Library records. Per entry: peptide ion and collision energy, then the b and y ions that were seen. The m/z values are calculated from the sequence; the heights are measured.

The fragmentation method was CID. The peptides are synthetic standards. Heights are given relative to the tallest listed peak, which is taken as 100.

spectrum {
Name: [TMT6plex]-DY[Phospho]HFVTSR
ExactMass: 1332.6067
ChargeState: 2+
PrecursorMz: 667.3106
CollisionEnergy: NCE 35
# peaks
262.151 | 14 = y2; 345.197 | 29 = b1; 363.199 | 42 = y3
436.681 | 15 = b4^2; 462.267 | 14 = y4; 486.215 | 6 = b5^2
495.216 | 3 = y7^2; 536.739 | 8 = b6^2; 580.255 | 3 = b7^2
588.227 | 16 = b2; 609.336 | 100 = y5; 725.286 | 42 = b3
746.394 | 9 = y6; 872.354 | 19 = b4; 971.423 | 57 = b5
989.424 | 27 = y7; 1159.502 | 48 = b7
}

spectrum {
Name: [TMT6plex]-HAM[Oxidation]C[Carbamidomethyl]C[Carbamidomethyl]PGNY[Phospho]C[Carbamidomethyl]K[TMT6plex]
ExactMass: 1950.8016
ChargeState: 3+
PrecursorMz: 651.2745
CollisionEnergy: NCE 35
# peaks
268.657 | 2 = y2^2; 293.154 | 3 = b3^2; 367.229 | 4 = b1
373.170 | 3 = b4^2; 376.276 | 13 = y1; 390.172 | 2 = y3^2
438.266 | 5 = b2; 447.193 | 7 = y4^2; 453.185 | 11 = b5^2
475.704 | 5 = y5^2; 501.711 | 2 = b6^2; 524.230 | 100 = y6^2
530.222 | 7 = b7^2; 536.306 | 22 = y2; 585.302 | 13 = b3
587.244 | 35 = b8^2; 604.246 | 18 = y7^2; 684.261 | 7 = y8^2
708.758 | 15 = b9^2; 745.332 | 7 = b4; 757.779 | 6 = y9^2
779.336 | 17 = y3; 788.774 | 5 = b10^2; 793.297 | 3 = y10^2
893.379 | 6 = y4; 905.363 | 47 = b5; 950.400 | 6 = y5
1002.416 | 1 = b6; 1047.453 | 10 = y6; 1059.437 | 4 = b7
}

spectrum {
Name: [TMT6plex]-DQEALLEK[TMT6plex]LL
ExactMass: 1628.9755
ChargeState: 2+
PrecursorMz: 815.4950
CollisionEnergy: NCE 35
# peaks
345.197 | 14 = b1; 473.256 | 9 = b2; 514.849 | 1 = y7^2
602.298 | 52 = b3; 673.335 | 21 = b4; 693.406 | 100 = b8^2
731.486 | 21 = y4; 749.948 | 91 = b9^2; 786.419 | 29 = b5
844.570 | 22 = y5; 899.504 | 19 = b6; 957.655 | 15 = y6
1028.546 | 56 = b7; 1157.734 | 8 = y8; 1285.793 | 14 = y9
}

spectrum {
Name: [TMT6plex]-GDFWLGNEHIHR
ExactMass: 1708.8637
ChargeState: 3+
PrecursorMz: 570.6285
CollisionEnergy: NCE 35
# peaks
175.119 | 33 = y1; 312.178 | 33 = y2; 402.219 | 33 = b2
425.262 | 33 = y3; 431.718 | 33 = y7^2; 488.260 | 33 = y8^2
549.287 | 100 = b3; 562.321 | 33 = y4; 643.312 | 67 = b9^2
654.833 | 67 = y10^2; 691.363 | 67 = y5; 699.854 | 33 = b10^2
735.366 | 100 = b4; 768.383 | 100 = b11^2; 848.450 | 33 = b5
862.428 | 67 = y7
}

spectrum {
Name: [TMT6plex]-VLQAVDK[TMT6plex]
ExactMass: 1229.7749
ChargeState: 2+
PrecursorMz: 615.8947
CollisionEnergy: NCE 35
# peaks
329.239 | 43 = b1; 331.208 | 3 = y4^2; 376.276 | 100 = y1
442.323 | 30 = b2; 451.779 | 2 = y6^2; 491.303 | 21 = y2
570.381 | 37 = b3; 590.371 | 20 = y3; 641.418 | 19 = b4
661.408 | 36 = y4; 740.487 | 19 = b5; 789.467 | 23 = y5
855.514 | 80 = b6; 902.551 | 60 = y6
}